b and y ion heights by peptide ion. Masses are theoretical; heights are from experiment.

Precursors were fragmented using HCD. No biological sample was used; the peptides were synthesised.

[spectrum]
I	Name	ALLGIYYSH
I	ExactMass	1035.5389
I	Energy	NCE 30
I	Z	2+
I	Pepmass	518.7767
         m/z    INTENSITY   assignment
     156.077         2700           y1
     185.128         7500           b2
     243.109         4199           y2
     298.213         1200           b3
     341.663          700       y5(2+)
     355.234         1700           b4
     406.172         2300           y3
     426.716         1300       y7(2+)
     569.235         5801           y4
     682.320         2100           y5
     739.341        10000           y6
     852.425         6899           y7

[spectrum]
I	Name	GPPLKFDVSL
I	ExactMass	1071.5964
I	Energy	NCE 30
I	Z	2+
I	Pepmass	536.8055
         m/z    INTENSITY   assignment
     132.102         3799           y1
     155.081         6299           b2
     219.134         6099           y2
     252.134         1000           b3
     318.202          200           y3
     365.218          800           b4
     378.208          300       b7(2+)
     427.742          200       b8(2+)
     459.768          700       y8(2+)
     471.258          400       b9(2+)
     493.313          400           b5
     508.295          700       y9(2+)
     640.382          200           b6
     708.393         1100           y6
     755.409         1200           b7
     821.477          800           y7
     854.477         3899           b8
     918.529        10000           y8
     941.509         2100           b9

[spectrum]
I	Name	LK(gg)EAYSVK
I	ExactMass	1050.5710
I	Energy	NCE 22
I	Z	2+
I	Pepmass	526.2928
         m/z    INTENSITY   assignment
     147.113         1899           y1
     246.181          500           y2
     333.213         1400           y3
     356.229         3101           b2
     469.751         3701       y7(2+)
     485.272         1200           b3
     496.277          900           y4
     556.309          500           b4
     567.314         1700           y5
     696.356        10000           y6
     719.372         1000           b5
     806.404          600           b6
     905.473         2000           b7
     938.494         1400           y7

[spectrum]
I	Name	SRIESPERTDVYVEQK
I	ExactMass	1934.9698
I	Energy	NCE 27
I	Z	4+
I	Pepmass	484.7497
         m/z    INTENSITY   assignment
     147.113          964           y1
     243.637          120       b4(2+)
     244.140          120           b2
     252.145          361       y4(2+)
     275.171         1085           y2
     287.153          241       b5(2+)
     333.676          723       y5(2+)
     357.224          361           b3
     383.211         2169       y6(2+)
     404.214         1687           y3
     455.233          844      y11(3+)
     478.251          241       b8(2+)
     478.572          482      b12(3+)
     486.267         1445           b4
     503.282         4097           y4
     569.299          361       y9(2+)
     573.299          964           b5
     586.289        10000      b10(2+)
     633.820          482      y10(2+)
     635.823         9639      b11(2+)
     666.346         1445           y5
     682.346         2891      y11(2+)
     717.355         4578      b12(2+)
     725.862          482      y12(2+)
     765.414         1566           y6
     766.889          361      b13(2+)

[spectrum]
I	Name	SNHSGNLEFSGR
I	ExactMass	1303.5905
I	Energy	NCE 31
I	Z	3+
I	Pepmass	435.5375
         m/z    INTENSITY   assignment
     175.119         1000           y1
     232.140         1000           y2
     233.624          400       y4(2+)
     319.172         3701           y3
     339.141          700           b3
     426.173          500           b4
     466.241        10000           y4
     483.195          200           b5
     595.283         3000           y5
     597.238         3799           b6
     708.367          200           y6
     710.322         2000           b7
     839.364          400           b8

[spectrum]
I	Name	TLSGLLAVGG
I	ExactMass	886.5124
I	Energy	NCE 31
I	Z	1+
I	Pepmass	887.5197
         m/z    INTENSITY   assignment
     215.139         5200           b2
     232.129         2800           y3
     359.193         4199           b4
     472.277        10000           b5
     585.361         6802           b6
     656.398         8398           b7
     755.466         2000           b8

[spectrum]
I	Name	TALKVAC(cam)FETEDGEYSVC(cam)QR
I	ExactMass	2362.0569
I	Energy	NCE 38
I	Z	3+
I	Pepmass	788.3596
         m/z    INTENSITY   assignment
     173.092         3701           b2
     175.119         4299           y1
     303.178         1400           y2
     414.271          500           b4
     463.208         5498           y3
     513.340         1600           b5
     562.277         3301           y4
     584.377         2100           b6
     649.309        10000           y5
     744.407         3301           b7
     812.372         9800           y6
     891.476          700           b8
     941.415         1801           y7
     998.436         5898           y8
    1113.463         5801           y9
    1242.505         1600          y10
    1343.553          600          y11

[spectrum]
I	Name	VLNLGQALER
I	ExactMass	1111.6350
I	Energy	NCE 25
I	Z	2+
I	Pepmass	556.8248
         m/z    INTENSITY   assignment
     175.119          500           y1
     213.160         3799           b2
     304.162          600           y2
     327.203         4900           b3
     393.727          200       y7(2+)
     417.246          600           y3
     440.287         1100           b4
     450.749         1801       y8(2+)
     488.283         1300           y4
     497.308          200           b5
     507.291         1200       y9(2+)
     616.341         1300           y5
     625.367          200           b6
     673.363        10000           y6
     696.404          100           b7
     786.447         2900           y7
     900.490         7998           y8
    1013.574          500           y9

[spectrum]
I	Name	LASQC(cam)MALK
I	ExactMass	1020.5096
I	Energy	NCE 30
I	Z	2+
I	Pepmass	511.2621
         m/z    INTENSITY   assignment
     147.113         1100           y1
     185.128         3701           b2
     260.197          700           y2
     272.160          400           b3
     331.234          900           y3
     375.685          200       y6(2+)
     419.202         1000       y7(2+)
     454.720          300       y8(2+)
     462.274          700           y4
     622.305         2800           y5
     691.290          300           b6
     750.364         1200           y6
     762.327          200           b7
     837.396        10000           y7
     908.433         4500           y8

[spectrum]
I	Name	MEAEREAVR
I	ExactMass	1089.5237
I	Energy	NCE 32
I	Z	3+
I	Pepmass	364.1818
         m/z    INTENSITY   assignment
     175.119         5698           y1
     261.090          600           b2
     274.187          800           y2
     315.688         1700       y5(2+)
     345.224         1700           y3
     380.209         1000       y6(2+)
     415.728         9199       y7(2+)
     474.267         2300           y4
     480.249        10000       y8(2+)